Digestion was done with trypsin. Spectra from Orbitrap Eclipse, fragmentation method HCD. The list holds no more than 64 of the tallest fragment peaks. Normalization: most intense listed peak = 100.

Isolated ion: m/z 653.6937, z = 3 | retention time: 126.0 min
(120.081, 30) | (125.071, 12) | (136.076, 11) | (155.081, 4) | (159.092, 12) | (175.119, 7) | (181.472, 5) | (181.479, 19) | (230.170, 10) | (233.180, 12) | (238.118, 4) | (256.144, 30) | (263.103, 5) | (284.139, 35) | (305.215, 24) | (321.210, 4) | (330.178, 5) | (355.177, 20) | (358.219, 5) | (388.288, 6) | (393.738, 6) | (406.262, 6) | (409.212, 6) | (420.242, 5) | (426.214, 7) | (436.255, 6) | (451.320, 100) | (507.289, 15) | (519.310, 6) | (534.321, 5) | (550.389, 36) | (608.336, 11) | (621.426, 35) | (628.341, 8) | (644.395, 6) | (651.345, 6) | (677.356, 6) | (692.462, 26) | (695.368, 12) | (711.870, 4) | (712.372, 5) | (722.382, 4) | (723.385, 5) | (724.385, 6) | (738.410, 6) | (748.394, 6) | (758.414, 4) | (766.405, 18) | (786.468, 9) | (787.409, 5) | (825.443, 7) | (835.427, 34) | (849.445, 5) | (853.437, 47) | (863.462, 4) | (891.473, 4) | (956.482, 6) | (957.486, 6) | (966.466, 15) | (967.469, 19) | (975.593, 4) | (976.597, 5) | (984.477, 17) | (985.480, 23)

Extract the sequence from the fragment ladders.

Given a precursor m/z of 653.6937 and a charge of 3+, the neutral mass equals 1958.059 Da.

Reading from the C-terminal end, the y series starts at water plus a proton (19.018):
y1 451.320: +432.302 = K(+304.21)
y2 550.389: +99.069 = V
y3 621.426: +71.037 = A
y4 692.462: +71.036 = A
y6 975.593: +283.131 = a gap that fits P + W (order open)
Subtracting the last y ion from MH+: 983.47 = a stretch of undetermined residues

From the N-terminus, the b series, with one proton (1.007) as its origin:
b 507.289: +506.282 = a gap that fits A + M, or D + S, after taking off the terminal +304.21 (order open)
b 608.336: +101.047 = T
b 695.368: +87.032 = S
b 766.405: +71.037 = A
b 853.437: +87.032 = S
b 984.477: +131.040 = M

These singly charged ions give only part of the sequence: <gap 506.282>TSASM<gap 283.131>AAVK[TMTpro].

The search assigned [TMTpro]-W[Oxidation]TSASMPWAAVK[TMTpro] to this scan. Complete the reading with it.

506.282: [TMTpro]-W[Oxidation], 506.281 by calculation
283.131: PW, 283.132 by calculation
Calculated mass 1958.058 Da; observed 1958.059 Da.

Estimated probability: 90%
Ion assignments: 451.320 -> y1, 853.437 -> b5, 550.389 -> y2, 284.139 -> int(PW), 621.426 -> y3, 835.427 -> b5-H2O, 256.144 -> int(PW-CO), 692.462 -> y4, 305.215 -> whole tag, 355.177 -> int(PWA), 766.405 -> b4, 984.477 -> b6, 507.289 -> b1, 966.466 -> b6-H2O, 159.092 -> immonium W, 695.368 -> b3, 608.336 -> b2, 426.214 -> int(PWAA), 825.443 -> a5, 957.486 -> a6 iso1, 677.356 -> b3-H2O, 748.394 -> b4-H2O, 956.482 -> a6, 738.410 -> a4, 976.597 -> y6 iso1, 975.593 -> y6